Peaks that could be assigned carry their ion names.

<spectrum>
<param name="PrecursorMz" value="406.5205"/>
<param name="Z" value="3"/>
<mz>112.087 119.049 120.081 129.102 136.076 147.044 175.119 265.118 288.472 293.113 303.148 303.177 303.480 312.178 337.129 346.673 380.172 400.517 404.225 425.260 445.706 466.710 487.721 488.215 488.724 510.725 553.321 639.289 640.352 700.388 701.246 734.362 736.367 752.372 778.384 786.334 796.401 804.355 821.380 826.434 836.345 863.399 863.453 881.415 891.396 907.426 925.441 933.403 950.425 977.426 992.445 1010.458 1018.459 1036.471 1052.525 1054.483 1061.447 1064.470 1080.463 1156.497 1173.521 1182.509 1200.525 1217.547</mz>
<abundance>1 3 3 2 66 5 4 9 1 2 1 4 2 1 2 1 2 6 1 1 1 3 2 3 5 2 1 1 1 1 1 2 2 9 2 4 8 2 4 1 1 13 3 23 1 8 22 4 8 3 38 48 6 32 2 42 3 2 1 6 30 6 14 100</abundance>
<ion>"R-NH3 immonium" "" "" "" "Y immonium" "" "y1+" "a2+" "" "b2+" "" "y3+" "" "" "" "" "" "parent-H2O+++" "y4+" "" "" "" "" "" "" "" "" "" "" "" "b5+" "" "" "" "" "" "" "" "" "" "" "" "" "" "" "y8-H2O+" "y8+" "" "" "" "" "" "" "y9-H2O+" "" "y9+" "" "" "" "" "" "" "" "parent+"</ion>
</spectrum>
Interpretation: YEELQITAGR + a calcium ion in place of two protons (+37.947 Da) (site open)
Match probability: 90%
Neutral mass: 1216.540 Da

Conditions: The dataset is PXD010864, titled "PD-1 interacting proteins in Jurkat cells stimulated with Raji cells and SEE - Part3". Sample species: Homo sapiens. Conditions of this sample: strain: Jurkat T cells with Raji B cells; material: cell lysate; extract: Strep-Tactin affinity purification of PD-1 complexes. Digestion protease: trypsin. Mass spectrometer: Orbitrap Fusion Lumos. Charge deconvolution was applied to those fragments whose charge was readable.